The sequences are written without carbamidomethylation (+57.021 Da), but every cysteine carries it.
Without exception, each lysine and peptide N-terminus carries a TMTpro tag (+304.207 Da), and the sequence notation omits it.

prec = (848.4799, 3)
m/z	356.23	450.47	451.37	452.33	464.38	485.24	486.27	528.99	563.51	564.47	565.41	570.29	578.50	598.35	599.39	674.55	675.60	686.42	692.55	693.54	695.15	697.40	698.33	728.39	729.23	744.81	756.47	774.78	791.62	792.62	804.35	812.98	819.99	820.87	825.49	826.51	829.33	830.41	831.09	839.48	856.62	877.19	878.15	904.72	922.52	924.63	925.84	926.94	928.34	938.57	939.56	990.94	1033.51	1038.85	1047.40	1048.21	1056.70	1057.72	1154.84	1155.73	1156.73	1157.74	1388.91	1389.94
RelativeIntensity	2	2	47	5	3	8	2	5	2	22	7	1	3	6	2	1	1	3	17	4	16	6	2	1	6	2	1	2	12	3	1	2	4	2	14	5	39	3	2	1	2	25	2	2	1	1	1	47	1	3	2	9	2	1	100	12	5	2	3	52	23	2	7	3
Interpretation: FIYQAEVPEEEIVQIK, firm, 99%
Calculated mass: 2542.4180 Da
Precursor error: -0.0 ppm
Observed mass: 2542.418 Da
Ions assigned: 451.37 [y1], 564.47 [y2], 692.55 [y3], 693.54 [y3+i], 695.15 [y9²⁺], 791.62 [y4], 792.62 [y4+i], 856.62 [b4], 877.19 [b12²⁺], 904.72 [y5], 926.94 [b13²⁺], 990.94 [b14²⁺], 1047.40 [b15²⁺], 1056.70 [b6], 1057.72 [b6+i], 1155.73 [b7], 1156.73 [b7+i], 1388.91 [y9], 1389.94 [y9+i]

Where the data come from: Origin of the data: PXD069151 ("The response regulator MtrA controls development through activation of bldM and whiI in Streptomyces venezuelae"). The biological source of the sample is Streptomyces venezuelae. Sample details: strain: NRRL B-65442; material: mycelium from agar colonies; time: 5 days; mixed channels: wild type and mtrA deletion, each on MYM agar and R2YE agar; genome: NZ_CP018074.1. The peptides result from digestion with trypsin. Tandem mass spectra were obtained on Orbitrap Eclipse by means of CID fragmentation. MS2 resolution: low (0.5 m/z tolerance).